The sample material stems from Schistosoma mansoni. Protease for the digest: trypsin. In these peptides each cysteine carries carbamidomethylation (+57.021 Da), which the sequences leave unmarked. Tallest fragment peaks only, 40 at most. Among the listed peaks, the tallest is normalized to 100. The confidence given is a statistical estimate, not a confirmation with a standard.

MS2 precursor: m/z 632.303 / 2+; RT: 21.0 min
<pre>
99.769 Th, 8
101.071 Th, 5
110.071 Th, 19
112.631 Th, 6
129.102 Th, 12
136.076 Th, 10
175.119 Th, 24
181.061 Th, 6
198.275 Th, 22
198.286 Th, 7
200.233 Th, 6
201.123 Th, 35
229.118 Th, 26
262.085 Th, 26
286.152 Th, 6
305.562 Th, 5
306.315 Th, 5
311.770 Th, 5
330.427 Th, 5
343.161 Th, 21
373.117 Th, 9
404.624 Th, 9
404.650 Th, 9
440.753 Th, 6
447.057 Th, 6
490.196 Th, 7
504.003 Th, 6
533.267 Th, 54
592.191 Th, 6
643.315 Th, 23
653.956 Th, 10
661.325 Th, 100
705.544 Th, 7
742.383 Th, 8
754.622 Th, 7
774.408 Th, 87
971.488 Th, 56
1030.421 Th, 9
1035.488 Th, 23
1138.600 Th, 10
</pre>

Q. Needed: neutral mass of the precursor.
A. 1262.591 Da, obtained as 2 × (m/z − 1.00728).

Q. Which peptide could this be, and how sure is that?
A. VENM[Oxidation]IQTQER, probability 99%

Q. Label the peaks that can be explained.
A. [(661.325, "y(5)"), (774.408, "y(6)"), (971.488, "y(8)-64"), (533.267, "y(4)"), (201.123, "a(2)"), (229.118, "b(2)"), (262.085, "internal NM[Oxidation]"), (175.119, "y(1)"), (1035.488, "y(8)"), (643.315, "y(5)-18"), (343.161, "b(3)"), (490.196, "b(4)"), (286.152, "y(2)-18"), (101.071, "Imm-Q")]

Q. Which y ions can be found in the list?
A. y1, y4, y5, y6 and y8.

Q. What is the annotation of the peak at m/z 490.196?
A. At m/z 490.196: b(4), corresponding to the first 4 residues (VENM), charge 1+.

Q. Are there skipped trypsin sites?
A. There are none.